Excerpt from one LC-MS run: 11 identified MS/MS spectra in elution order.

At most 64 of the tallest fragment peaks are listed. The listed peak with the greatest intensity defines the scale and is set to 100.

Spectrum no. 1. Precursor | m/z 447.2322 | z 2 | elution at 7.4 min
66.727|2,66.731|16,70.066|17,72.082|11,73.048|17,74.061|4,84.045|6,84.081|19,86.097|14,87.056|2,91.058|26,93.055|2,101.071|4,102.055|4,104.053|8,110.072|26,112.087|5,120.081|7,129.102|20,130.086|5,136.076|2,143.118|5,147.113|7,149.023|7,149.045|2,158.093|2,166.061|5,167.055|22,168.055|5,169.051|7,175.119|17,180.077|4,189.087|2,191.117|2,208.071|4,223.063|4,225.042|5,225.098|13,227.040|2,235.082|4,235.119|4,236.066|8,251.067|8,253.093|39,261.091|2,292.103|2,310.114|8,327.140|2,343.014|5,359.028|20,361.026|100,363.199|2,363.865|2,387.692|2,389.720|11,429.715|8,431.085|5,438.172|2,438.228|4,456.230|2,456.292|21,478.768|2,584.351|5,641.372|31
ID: DHGQPLAR
Certainty: very high, 99%
Elemental formula: C37H60N14O12
Bonds covered: 5 of 7
Taxon: Myxococcus xanthus
Peak annotations:
66.727|2 (none),66.731|16 (none),70.066|17 (immonium P),72.082|11 (none),73.048|17 (none),74.061|4 (none),84.045|6 (immonium Q-NH3),84.081|19 (none),86.097|14 (immonium L/I),87.056|2 (none),91.058|26 (none),93.055|2 (none),101.071|4 (immonium Q),102.055|4 (none),104.053|8 (none),110.072|26 (immonium H),112.087|5 (immonium R-NH3),120.081|7 (none),129.102|20 (none),130.086|5 (none),136.076|2 (none),143.118|5 (none),147.113|7 (none),149.023|7 (none),149.045|2 (none),158.093|2 (y1-NH3),166.061|5 (none),167.055|22 (none),168.055|5 (none),169.051|7 (none),175.119|17 (y1),180.077|4 (none),189.087|2 (none),191.117|2 (none),208.071|4 (none),223.063|4 (none),225.042|5 (none),225.098|13 (a2),227.040|2 (none),235.082|4 (b2-H2O),235.119|4 (none),236.066|8 (none),251.067|8 (none),253.093|39 (b2),261.091|2 (none),292.103|2 (b3-H2O),310.114|8 (b3),327.140|2 (none),343.014|5 (none),359.028|20 (none),361.026|100 (none),363.199|2 (none),363.865|2 (none),387.692|2 (none),389.720|11 (y7++),429.715|8 (none),431.085|5 (none),438.172|2 (b4),438.228|4 (precursor-H2O++),456.230|2 (none),456.292|21 (y4),478.768|2 (none),584.351|5 (y5),641.372|31 (y6)

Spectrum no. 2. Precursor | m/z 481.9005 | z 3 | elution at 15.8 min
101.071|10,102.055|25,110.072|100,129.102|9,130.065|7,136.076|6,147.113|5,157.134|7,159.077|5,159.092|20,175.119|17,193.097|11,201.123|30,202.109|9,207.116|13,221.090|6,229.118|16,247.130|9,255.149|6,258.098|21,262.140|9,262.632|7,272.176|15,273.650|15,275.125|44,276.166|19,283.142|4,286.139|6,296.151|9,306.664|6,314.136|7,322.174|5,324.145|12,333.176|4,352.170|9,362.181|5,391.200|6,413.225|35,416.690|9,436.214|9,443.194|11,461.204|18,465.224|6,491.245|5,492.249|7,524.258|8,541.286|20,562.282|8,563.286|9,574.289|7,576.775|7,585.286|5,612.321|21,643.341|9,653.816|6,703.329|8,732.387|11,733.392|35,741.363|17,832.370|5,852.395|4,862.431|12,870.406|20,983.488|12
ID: HHWLEEAQHTR
Certainty: very high, 99%
Elemental formula: C63H90N22O18
Bonds covered: 10 of 10
Taxon: Myxococcus xanthus
Peak annotations:
101.071|10 (immonium Q),102.055|25 (immonium E),110.072|100 (immonium H),129.102|9 (none),130.065|7 (none),136.076|6 (none),147.113|5 (none),157.134|7 (none),159.077|5 (none),159.092|20 (immonium W),175.119|17 (y1),193.097|11 (none),201.123|30 (none),202.109|9 (none),207.116|13 (y3++),221.090|6 (none),229.118|16 (none),247.130|9 (a2),255.149|6 (none),258.098|21 (none),262.140|9 (y4-H2O++),262.632|7 (y4-NH3++),272.176|15 (none),273.650|15 (none),275.125|44 (b2),276.166|19 (y2),283.142|4 (none),286.139|6 (none),296.151|9 (int. HW-CO),306.664|6 (y5++),314.136|7 (none),322.174|5 (none),324.145|12 (int. HW),333.176|4 (none),352.170|9 (b5++),362.181|5 (y6-H2O++),391.200|6 (none),413.225|35 (y3),416.690|9 (b6++),436.214|9 (y10+++),443.194|11 (b3-H2O),461.204|18 (b3),465.224|6 (none),491.245|5 (none),492.249|7 (y8++),524.258|8 (y4-NH3),541.286|20 (y4),562.282|8 (none),563.286|9 (none),574.289|7 (b4),576.775|7 (y9-NH3++),585.286|5 (y9++),612.321|21 (y5),643.341|9 (none),653.816|6 (y10++),703.329|8 (b5),732.387|11 (none),733.392|35 (none),741.363|17 (y6),832.370|5 (b6),852.395|4 (y7-H2O),862.431|12 (none),870.406|20 (y7),983.488|12 (y8)
Probably mixed in: VEGLASAGEK, charge 2, m/z 480.75; its peaks: 147.113 y1, 229.118 b2, 286.139 b3, 333.176 y3, 491.245 y5, 562.282 y6, 732.387 y8

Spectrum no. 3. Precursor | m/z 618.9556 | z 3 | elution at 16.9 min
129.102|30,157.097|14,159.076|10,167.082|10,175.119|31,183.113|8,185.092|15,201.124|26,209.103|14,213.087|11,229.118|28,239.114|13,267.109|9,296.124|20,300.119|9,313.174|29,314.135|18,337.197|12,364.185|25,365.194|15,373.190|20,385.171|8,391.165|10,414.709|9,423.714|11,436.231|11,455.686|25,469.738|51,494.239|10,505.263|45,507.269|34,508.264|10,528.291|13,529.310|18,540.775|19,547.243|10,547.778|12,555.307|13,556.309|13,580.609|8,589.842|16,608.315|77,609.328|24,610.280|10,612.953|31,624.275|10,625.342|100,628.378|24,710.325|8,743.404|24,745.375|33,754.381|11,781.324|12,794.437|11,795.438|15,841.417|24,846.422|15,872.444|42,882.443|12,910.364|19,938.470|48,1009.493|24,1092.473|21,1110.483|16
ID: DAEHRGDEVTHTAFNR
Certainty: very high, 99%
Elemental formula: C76H115N27O28
Bonds covered: 9 of 15
Taxon: Myxococcus xanthus
Peak annotations:
129.102|30 (none),157.097|14 (none),159.076|10 (a2),167.082|10 (none),175.119|31 (y1),183.113|8 (none),185.092|15 (none),201.124|26 (none),209.103|14 (none),213.087|11 (none),229.118|28 (none),239.114|13 (none),267.109|9 (none),296.124|20 (none),300.119|9 (none),313.174|29 (none),314.135|18 (none),337.197|12 (none),364.185|25 (y6-H2O++),365.194|15 (none),373.190|20 (y6++),385.171|8 (none),391.165|10 (b7++),414.709|9 (y7-H2O++),423.714|11 (y7++),436.231|11 (y3),455.686|25 (b8++),469.738|51 (none),494.239|10 (none),505.263|45 (none),507.269|34 (y4),508.264|10 (none),528.291|13 (none),529.310|18 (none),540.775|19 (none),547.243|10 (none),547.778|12 (none),555.307|13 (none),556.309|13 (none),580.609|8 (y15+++),589.842|16 (none),608.315|77 (y5),609.328|24 (none),610.280|10 (none),612.953|31 (precursor-H2O+++),624.275|10 (b11++),625.342|100 (none),628.378|24 (none),710.325|8 (none),743.404|24 (none),745.375|33 (y6),754.381|11 (none),781.324|12 (b7),794.437|11 (none),795.438|15 (none),841.417|24 (none),846.422|15 (y7),872.444|42 (none),882.443|12 (none),910.364|19 (b8),938.470|48 (none),1009.493|24 (none),1092.473|21 (b10-H2O),1110.483|16 (b10)
Probably mixed in: GVAHEDVGPVTR, charge 2, m/z 618.82; its peaks: 157.097 b2, 365.194 b4, 494.239 b5, 529.310 y5, 628.378 y6, 743.404 y7, 872.444 y8

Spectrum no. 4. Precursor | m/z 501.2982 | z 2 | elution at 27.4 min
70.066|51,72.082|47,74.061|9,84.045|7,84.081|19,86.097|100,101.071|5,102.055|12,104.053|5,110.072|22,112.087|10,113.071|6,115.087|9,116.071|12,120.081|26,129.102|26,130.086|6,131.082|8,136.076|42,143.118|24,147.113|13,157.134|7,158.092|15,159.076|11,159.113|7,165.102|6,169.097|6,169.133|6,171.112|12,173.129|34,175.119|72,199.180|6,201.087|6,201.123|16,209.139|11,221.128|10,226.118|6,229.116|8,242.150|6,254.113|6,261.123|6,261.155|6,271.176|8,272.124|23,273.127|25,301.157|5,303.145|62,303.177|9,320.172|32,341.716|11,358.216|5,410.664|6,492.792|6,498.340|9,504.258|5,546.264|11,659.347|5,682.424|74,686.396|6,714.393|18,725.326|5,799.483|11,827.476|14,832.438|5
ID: YRPSPLLR
Certainty: very high, 98%
Elemental formula: C46H76N14O11
Bonds covered: 5 of 7
Taxon: Myxococcus xanthus
Peak annotations:
70.066|51 (immonium P),72.082|47 (none),74.061|9 (none),84.045|7 (none),84.081|19 (none),86.097|100 (immonium L/I),101.071|5 (none),102.055|12 (none),104.053|5 (none),110.072|22 (none),112.087|10 (immonium R-NH3),113.071|6 (none),115.087|9 (none),116.071|12 (none),120.081|26 (none),129.102|26 (none),130.086|6 (none),131.082|8 (none),136.076|42 (immonium Y),143.118|24 (none),147.113|13 (none),157.134|7 (none),158.092|15 (y1-NH3),159.076|11 (none),159.113|7 (none),165.102|6 (none),169.097|6 (none),169.133|6 (none),171.112|12 (none),173.129|34 (none),175.119|72 (y1),199.180|6 (none),201.087|6 (none),201.123|16 (none),209.139|11 (none),221.128|10 (none),226.118|6 (none),229.116|8 (none),242.150|6 (none),254.113|6 (none),261.123|6 (none),261.155|6 (none),271.176|8 (y2-NH3),272.124|23 (none),273.127|25 (none),301.157|5 (b5++),303.145|62 (b2-NH3),303.177|9 (none),320.172|32 (b2),341.716|11 (y6++),358.216|5 (none),410.664|6 (none),492.792|6 (none),498.340|9 (y4),504.258|5 (b4),546.264|11 (none),659.347|5 (none),682.424|74 (y6),686.396|6 (a6),714.393|18 (b6),725.326|5 (none),799.483|11 (a7),827.476|14 (b7),832.438|5 (none)

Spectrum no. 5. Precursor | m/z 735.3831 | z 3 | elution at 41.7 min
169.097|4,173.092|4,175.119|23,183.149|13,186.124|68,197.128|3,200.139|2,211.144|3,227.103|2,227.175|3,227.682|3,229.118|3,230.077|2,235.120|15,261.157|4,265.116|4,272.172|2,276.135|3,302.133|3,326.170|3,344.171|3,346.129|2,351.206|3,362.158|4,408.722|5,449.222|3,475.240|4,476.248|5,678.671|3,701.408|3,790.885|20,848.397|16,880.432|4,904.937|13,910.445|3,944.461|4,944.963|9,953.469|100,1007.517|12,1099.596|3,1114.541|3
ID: IGKPIDTTTFAENDREGLAR
Certainty: high, 90%
Elemental formula: C94H154N28O33
Bonds covered: 7 of 19
Taxon: Myxococcus xanthus
Peak annotations:
169.097|4 (none),173.092|4 (none),175.119|23 (y1),183.149|13 (int. PI-CO),186.124|68 (int. GK),197.128|3 (none),200.139|2 (none),211.144|3 (int. PI),227.103|2 (none),227.175|3 (none),227.682|3 (none),229.118|3 (int. ID),230.077|2 (int. ND),235.120|15 (none),261.157|4 (none),265.116|4 (none),272.172|2 (none),276.135|3 (none),302.133|3 (none),326.170|3 (int. PID),344.171|3 (none),346.129|2 (none),351.206|3 (y6++),362.158|4 (none),408.722|5 (y7++),449.222|3 (none),475.240|4 (none),476.248|5 (none),678.671|3 (none),701.408|3 (y6),790.885|20 (y14++),848.397|16 (y15++),880.432|4 (none),904.937|13 (y16++),910.445|3 (none),944.461|4 (y17-H2O++),944.963|9 (y17-NH3++),953.469|100 (y17++),1007.517|12 (none),1099.596|3 (none),1114.541|3 (none)

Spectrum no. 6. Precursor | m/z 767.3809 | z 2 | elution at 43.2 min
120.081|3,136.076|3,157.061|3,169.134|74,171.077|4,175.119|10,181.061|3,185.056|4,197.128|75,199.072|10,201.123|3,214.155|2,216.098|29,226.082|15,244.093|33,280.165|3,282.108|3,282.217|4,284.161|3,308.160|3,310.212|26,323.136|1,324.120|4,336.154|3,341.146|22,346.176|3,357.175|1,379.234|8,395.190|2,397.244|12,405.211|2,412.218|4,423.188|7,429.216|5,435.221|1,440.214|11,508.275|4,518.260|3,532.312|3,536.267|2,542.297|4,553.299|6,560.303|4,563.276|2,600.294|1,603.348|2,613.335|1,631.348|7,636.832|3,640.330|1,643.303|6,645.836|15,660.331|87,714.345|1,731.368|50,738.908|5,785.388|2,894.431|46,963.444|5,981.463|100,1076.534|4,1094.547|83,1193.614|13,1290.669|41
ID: NEPVLSYAPGTTER
Certainty: very high, 99%
Elemental formula: C66H104N18O24
Bonds covered: 10 of 13
Taxon: Myxococcus xanthus
Peak annotations:
120.081|3 (none),136.076|3 (immonium Y),157.061|3 (none),169.134|74 (int. PV-CO),171.077|4 (none),175.119|10 (y1),181.061|3 (none),185.056|4 (none),197.128|75 (int. PV),199.072|10 (none),201.123|3 (int. LS),214.155|2 (none),216.098|29 (a2),226.082|15 (b2-H2O),244.093|33 (b2),280.165|3 (none),282.108|3 (none),282.217|4 (none),284.161|3 (none),308.160|3 (none),310.212|26 (int. PVL),323.136|1 (b3-H2O),324.120|4 (b3-NH3),336.154|3 (none),341.146|22 (b3),346.176|3 (none),357.175|1 (int. PGTT),379.234|8 (none),395.190|2 (none),397.244|12 (int. PVLS),405.211|2 (y3),412.218|4 (a4),423.188|7 (b4-NH3),429.216|5 (none),435.221|1 (int. LSYA),440.214|11 (b4),508.275|4 (none),518.260|3 (none),532.312|3 (none),536.267|2 (b5-NH3),542.297|4 (none),553.299|6 (b5),560.303|4 (none),563.276|2 (y5),600.294|1 (none),603.348|2 (none),613.335|1 (none),631.348|7 (int. PVLSYA),636.832|3 (y12-H2O++),640.330|1 (b6),643.303|6 (y6-NH3),645.836|15 (y12++),660.331|87 (y6),714.345|1 (y7-NH3),731.368|50 (y7),738.908|5 (none),785.388|2 (b7-H2O),894.431|46 (y8),963.444|5 (y9-H2O),981.463|100 (y9),1076.534|4 (y10-H2O),1094.547|83 (y10),1193.614|13 (y11),1290.669|41 (y12)

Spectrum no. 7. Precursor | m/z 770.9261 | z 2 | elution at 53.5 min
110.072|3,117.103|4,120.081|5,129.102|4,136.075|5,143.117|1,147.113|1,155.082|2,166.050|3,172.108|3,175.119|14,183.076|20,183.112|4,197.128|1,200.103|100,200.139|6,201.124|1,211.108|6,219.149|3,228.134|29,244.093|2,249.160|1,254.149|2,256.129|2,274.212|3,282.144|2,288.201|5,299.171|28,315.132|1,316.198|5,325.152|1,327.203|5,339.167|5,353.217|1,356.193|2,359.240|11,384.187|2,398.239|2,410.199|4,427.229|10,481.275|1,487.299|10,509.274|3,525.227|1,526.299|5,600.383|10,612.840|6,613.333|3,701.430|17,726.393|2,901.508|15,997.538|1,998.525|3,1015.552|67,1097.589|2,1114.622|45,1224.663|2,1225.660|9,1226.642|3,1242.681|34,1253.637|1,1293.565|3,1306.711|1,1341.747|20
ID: AQVQVNEATLQAIR
Certainty: very high, 99%
Elemental formula: C65H113N21O22
Bonds covered: 11 of 13
Taxon: Myxococcus xanthus
Peak annotations:
110.072|3 (none),117.103|4 (none),120.081|5 (none),129.102|4 (none),136.075|5 (none),143.117|1 (none),147.113|1 (none),155.082|2 (none),166.050|3 (none),172.108|3 (a2),175.119|14 (y1),183.076|20 (b2-NH3),183.112|4 (none),197.128|1 (none),200.103|100 (b2),200.139|6 (int. QV-CO),201.124|1 (none),211.108|6 (none),219.149|3 (none),228.134|29 (int. QV),244.093|2 (int. NE),249.160|1 (none),254.149|2 (none),256.129|2 (none),274.212|3 (none),282.144|2 (b3-NH3),288.201|5 (y2),299.171|28 (b3),315.132|1 (int. NEA),316.198|5 (none),325.152|1 (none),327.203|5 (int. VQV),339.167|5 (none),353.217|1 (none),356.193|2 (int. QVQ),359.240|11 (y3),384.187|2 (none),398.239|2 (none),410.199|4 (b4-NH3),427.229|10 (b4),481.275|1 (none),487.299|10 (y4),509.274|3 (b5-NH3),525.227|1 (none),526.299|5 (b5),600.383|10 (y5),612.840|6 (y11-H2O++),613.333|3 (y11-NH3++),701.430|17 (y6),726.393|2 (none),901.508|15 (y8),997.538|1 (y9-H2O),998.525|3 (y9-NH3),1015.552|67 (y9),1097.589|2 (y10-NH3),1114.622|45 (y10),1224.663|2 (y11-H2O),1225.660|9 (y11-NH3),1226.642|3 (none),1242.681|34 (y11),1253.637|1 (b12),1293.565|3 (none),1306.711|1 (none),1341.747|20 (y12)

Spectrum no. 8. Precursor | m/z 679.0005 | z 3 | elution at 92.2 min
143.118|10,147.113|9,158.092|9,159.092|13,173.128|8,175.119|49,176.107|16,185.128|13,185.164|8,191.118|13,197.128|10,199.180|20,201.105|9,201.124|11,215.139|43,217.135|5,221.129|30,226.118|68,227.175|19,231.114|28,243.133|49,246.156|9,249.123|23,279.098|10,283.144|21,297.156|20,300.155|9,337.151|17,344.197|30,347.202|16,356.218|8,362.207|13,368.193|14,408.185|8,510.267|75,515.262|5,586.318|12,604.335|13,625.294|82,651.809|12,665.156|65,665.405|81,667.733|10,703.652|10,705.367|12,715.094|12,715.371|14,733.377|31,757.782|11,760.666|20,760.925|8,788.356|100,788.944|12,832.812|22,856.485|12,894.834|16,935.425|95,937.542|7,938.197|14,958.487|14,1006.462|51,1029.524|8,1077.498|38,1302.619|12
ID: FTLLEEPQAAFYDYTAR
Certainty: very high, 99%
Elemental formula: C95H135N21O29
Bonds covered: 13 of 16
Taxon: Myxococcus xanthus
Peak annotations:
143.118|10 (none),147.113|9 (none),158.092|9 (y1-NH3),159.092|13 (none),173.128|8 (none),175.119|49 (y1),176.107|16 (none),185.128|13 (none),185.164|8 (none),191.118|13 (none),197.128|10 (int. TL-H2O),199.180|20 (int. LL-CO),201.105|9 (none),201.124|11 (none),215.139|43 (int. TL),217.135|5 (none),221.129|30 (a2),226.118|68 (int. PQ),227.175|19 (int. LL),231.114|28 (b2-H2O),243.133|49 (int. LE),246.156|9 (y2),249.123|23 (b2),279.098|10 (int. YD),283.144|21 (none),297.156|20 (int. PQA),300.155|9 (none),337.151|17 (none),344.197|30 (b3-H2O),347.202|16 (y3),356.218|8 (int. LLE),362.207|13 (b3),368.193|14 (int. PQAA),408.185|8 (none),510.267|75 (y4),515.262|5 (int. PQAAF),586.318|12 (b5-H2O),604.335|13 (b5),625.294|82 (y5),651.809|12 (y11++),665.156|65 (none),665.405|81 (none),667.733|10 (none),703.652|10 (none),705.367|12 (none),715.094|12 (none),715.371|14 (b6-H2O),733.377|31 (b6),757.782|11 (none),760.666|20 (none),760.925|8 (none),788.356|100 (y6),788.944|12 (none),832.812|22 (none),856.485|12 (none),894.834|16 (none),935.425|95 (y7),937.542|7 (none),938.197|14 (none),958.487|14 (b8),1006.462|51 (y8),1029.524|8 (b9),1077.498|38 (y9),1302.619|12 (y11)

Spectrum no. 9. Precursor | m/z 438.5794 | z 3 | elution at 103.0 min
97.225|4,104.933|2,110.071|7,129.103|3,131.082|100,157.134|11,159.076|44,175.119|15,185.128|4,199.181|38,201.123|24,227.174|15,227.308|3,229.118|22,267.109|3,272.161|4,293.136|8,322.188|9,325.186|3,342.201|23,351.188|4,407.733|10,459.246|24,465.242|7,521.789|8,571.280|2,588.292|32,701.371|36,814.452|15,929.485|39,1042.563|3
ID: SALLDLLEHFR
Certainty: very high, 99%
Elemental formula: C60H96N16O17
Bonds covered: 9 of 10
Taxon: Myxococcus xanthus
Peak annotations:
97.225|4 (none),104.933|2 (none),110.071|7 (immonium H),129.103|3 (none),131.082|100 (a2),157.134|11 (int. AL-CO),159.076|44 (b2),175.119|15 (y1),185.128|4 (int. AL),199.181|38 (int. LL-CO),201.123|24 (int. LD-CO),227.174|15 (int. LL),227.308|3 (none),229.118|22 (int. LD),267.109|3 (int. EH),272.161|4 (b3),293.136|8 (none),322.188|9 (y2),325.186|3 (none),342.201|23 (int. LLD),351.188|4 (y5++),407.733|10 (y6++),459.246|24 (y3),465.242|7 (y7++),521.789|8 (y8++),571.280|2 (none),588.292|32 (y4),701.371|36 (y5),814.452|15 (y6),929.485|39 (y7),1042.563|3 (y8)

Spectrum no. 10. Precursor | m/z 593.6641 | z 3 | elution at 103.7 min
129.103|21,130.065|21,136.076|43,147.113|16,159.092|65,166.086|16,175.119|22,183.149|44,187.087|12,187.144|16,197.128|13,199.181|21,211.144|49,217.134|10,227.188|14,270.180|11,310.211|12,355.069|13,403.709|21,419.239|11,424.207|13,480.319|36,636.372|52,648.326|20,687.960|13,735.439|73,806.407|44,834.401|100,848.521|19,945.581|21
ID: FRTWGWPLVFTAGLK
Certainty: high, 90%
Elemental formula: C89H127N21O18
Bonds covered: 6 of 14
Taxon: Myxococcus xanthus
Peak annotations:
129.103|21 (y1-H2O),130.065|21 (none),136.076|43 (none),147.113|16 (y1),159.092|65 (immonium W),166.086|16 (none),175.119|22 (none),183.149|44 (int. PL-CO),187.087|12 (none),187.144|16 (none),197.128|13 (none),199.181|21 (none),211.144|49 (int. PL),217.134|10 (none),227.188|14 (none),270.180|11 (none),310.211|12 (int. PLV),355.069|13 (none),403.709|21 (none),419.239|11 (none),424.207|13 (none),480.319|36 (none),636.372|52 (y6),648.326|20 (b5),687.960|13 (none),735.439|73 (y7),806.407|44 (a6),834.401|100 (b6),848.521|19 (y8),945.581|21 (y9)

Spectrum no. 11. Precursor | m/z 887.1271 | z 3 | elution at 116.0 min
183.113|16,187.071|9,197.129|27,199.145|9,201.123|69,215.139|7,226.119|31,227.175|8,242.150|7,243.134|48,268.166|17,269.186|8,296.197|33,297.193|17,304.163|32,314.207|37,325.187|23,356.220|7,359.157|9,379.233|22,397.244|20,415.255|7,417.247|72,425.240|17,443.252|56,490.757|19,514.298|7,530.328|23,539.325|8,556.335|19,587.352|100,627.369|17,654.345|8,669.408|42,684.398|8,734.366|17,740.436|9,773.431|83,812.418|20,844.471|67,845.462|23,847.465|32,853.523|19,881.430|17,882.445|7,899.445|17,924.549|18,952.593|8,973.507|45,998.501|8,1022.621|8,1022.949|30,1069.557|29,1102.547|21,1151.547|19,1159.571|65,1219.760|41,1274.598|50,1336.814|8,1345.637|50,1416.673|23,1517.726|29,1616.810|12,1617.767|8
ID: SLLEIAGYPVVTAADGEEAWGILER
Certainty: very high, 99%
Elemental formula: C120H187N29O39
Bonds covered: 21 of 24
Taxon: Myxococcus xanthus
Peak annotations:
183.113|16 (b2-H2O),187.071|9 (int. AD),197.129|27 (int. PV),199.145|9 (int. VV),201.123|69 (b2),215.139|7 (int. LE-CO),226.119|31 (none),227.175|8 (int. LL),242.150|7 (int. IAG),243.134|48 (int. LE),268.166|17 (none),269.186|8 (none),296.197|33 (b3-H2O),297.193|17 (none),304.163|32 (y2),314.207|37 (b3),325.187|23 (none),356.220|7 (int. LLE),359.157|9 (int. TAAD),379.233|22 (none),397.244|20 (int. PVVT),415.255|7 (a4),417.247|72 (y3),425.240|17 (b4-H2O),443.252|56 (b4),490.757|19 (none),514.298|7 (none),530.328|23 (y4),539.325|8 (none),556.335|19 (b5),587.352|100 (y5),627.369|17 (b6),654.345|8 (none),669.408|42 (none),684.398|8 (b7),734.366|17 (none),740.436|9 (none),773.431|83 (y6),812.418|20 (none),844.471|67 (y7),845.462|23 (none),847.465|32 (b8),853.523|19 (none),881.430|17 (none),882.445|7 (none),899.445|17 (none),924.549|18 (none),952.593|8 (none),973.507|45 (y8),998.501|8 (none),1022.621|8 (none),1022.949|30 (none),1069.557|29 (none),1102.547|21 (y9),1151.547|19 (none),1159.571|65 (y10),1219.760|41 (none),1274.598|50 (y11),1336.814|8 (none),1345.637|50 (y12),1416.673|23 (y13),1517.726|29 (y14),1616.810|12 (y15),1617.767|8 (none)

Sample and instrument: Biological source: Myxococcus xanthus DK 1622. Conditions of this sample: strain: DK1622 derivative. enzyme=trypsin. Source instrument: Q Exactive.